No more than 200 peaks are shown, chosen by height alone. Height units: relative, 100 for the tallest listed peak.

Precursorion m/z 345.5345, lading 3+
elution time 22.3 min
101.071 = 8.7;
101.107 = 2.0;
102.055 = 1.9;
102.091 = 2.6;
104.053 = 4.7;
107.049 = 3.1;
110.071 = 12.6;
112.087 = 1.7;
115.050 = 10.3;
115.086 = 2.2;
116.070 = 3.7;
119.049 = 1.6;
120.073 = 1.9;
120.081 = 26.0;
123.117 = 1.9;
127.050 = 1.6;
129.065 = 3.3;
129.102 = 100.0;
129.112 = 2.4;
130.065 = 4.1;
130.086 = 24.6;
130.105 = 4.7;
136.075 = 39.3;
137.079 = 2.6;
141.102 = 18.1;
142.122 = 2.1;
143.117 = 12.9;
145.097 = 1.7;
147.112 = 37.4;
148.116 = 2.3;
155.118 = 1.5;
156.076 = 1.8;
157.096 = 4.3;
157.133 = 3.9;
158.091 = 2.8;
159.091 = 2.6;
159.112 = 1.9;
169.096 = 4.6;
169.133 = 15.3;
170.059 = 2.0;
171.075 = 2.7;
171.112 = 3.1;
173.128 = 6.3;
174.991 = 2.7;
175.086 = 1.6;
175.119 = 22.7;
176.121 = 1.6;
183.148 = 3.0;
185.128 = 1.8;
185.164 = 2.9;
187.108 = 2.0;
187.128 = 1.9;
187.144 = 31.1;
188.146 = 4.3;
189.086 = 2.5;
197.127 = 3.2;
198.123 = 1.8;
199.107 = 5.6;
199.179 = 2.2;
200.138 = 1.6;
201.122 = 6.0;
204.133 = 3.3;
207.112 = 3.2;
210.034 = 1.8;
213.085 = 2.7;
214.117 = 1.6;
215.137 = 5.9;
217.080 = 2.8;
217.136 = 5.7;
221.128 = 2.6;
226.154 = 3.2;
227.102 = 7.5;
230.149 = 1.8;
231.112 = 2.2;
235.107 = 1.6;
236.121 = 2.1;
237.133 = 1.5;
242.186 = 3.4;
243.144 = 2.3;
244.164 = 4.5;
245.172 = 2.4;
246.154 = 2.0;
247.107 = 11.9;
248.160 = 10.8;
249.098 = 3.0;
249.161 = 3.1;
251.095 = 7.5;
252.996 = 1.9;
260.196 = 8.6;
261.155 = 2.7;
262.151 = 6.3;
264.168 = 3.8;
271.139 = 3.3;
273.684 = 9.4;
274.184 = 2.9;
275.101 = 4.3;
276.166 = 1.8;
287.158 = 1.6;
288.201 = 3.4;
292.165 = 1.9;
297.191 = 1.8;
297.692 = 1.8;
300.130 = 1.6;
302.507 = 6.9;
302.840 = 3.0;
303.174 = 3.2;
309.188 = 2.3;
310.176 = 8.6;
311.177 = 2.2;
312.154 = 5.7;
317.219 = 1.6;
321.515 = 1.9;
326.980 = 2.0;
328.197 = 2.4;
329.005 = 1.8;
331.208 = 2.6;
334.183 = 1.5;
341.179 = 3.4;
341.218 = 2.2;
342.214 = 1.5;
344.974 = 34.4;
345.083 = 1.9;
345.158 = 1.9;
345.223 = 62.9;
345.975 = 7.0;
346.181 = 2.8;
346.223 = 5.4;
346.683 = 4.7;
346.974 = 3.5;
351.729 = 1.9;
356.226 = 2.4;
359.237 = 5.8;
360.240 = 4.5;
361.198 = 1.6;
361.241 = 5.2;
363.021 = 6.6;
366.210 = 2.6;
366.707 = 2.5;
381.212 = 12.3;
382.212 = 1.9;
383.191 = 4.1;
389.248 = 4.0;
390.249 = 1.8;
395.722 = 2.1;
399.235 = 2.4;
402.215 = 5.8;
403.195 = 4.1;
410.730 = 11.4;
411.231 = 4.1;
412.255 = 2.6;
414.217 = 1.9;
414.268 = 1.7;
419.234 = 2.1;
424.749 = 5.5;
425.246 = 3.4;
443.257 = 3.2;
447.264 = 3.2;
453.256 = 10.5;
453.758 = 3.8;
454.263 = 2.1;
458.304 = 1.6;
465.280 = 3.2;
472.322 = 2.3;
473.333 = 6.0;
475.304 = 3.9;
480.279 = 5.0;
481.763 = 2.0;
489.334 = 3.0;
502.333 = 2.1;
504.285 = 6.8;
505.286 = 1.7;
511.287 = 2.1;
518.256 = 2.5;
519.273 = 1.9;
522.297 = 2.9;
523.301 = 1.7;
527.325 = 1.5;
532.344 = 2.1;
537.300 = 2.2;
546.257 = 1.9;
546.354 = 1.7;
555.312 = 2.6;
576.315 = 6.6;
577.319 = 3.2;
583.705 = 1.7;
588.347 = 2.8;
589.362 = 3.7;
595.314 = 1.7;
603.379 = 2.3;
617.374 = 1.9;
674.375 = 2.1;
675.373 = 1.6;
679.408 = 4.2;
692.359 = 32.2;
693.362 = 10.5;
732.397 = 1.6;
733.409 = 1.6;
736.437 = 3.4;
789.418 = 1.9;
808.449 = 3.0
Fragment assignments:
| m/z | ion |
|---|---|
| 147.112 | y1 |
| 310.176 | y2 |
| 381.212 | y3 |
| 480.279 | y4 |
| 692.359 | y6 |
| 410.730 | y7(2+) |
| 215.137 | b2 |
| 555.312 | b5 |
| 129.102 | y1-18 |
| 130.086 | y1-17 |
| 292.165 | y2-18 |
| 402.215 | y7-17(2+) |
| 197.127 | b2-18 |
| 537.300 | b5-18 |
| 187.144 | a2 |
| 312.154 | internal PDV |
| 341.179 | internal KPD |
| 383.191 | internal PDVA |
| 454.263 | internal IKPD |
| 546.257 | internal PDVAY |
| 101.107 | K immonium |
| 136.075 | Y immonium |
| 137.079 | Y immonium M+1 |
| 148.116 | y1 M+1 |
| 188.146 | a2 M+1 |
| 311.177 | y2 M+1 |
| 382.212 | y3 M+1 |
| 411.231 | y7(2+) M+1 |
| 693.362 | y6 M+1 |
Likeliest peptide: TIKPDVAYK [0.99]
Modified residues: none
Calculated monoisotopic mass: 1033.5808 Da
Precursor mass error: +0.8 ppm
Backbone bonds with an ion: 6 of 8
Protein: Glyoxylate/hydroxypyruvate reductase A HPR2 (HPR2, Q9CA90)
Measured neutral mass: 1033.582 Da

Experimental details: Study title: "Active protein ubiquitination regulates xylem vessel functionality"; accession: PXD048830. organism=Arabidopsis thaliana. The sample: material: seedling; treatment: dexamethasone (DEX); dose: 10 uM; time: 6 h; medium: Murashige and Skoog medium; extract: ubiquitin remnant (K-ε-GG) peptide immunoprecipitation. The protein sample was treated with trypsin for digestion. Instrument: Q Exactive Plus; fragmentation: HCD.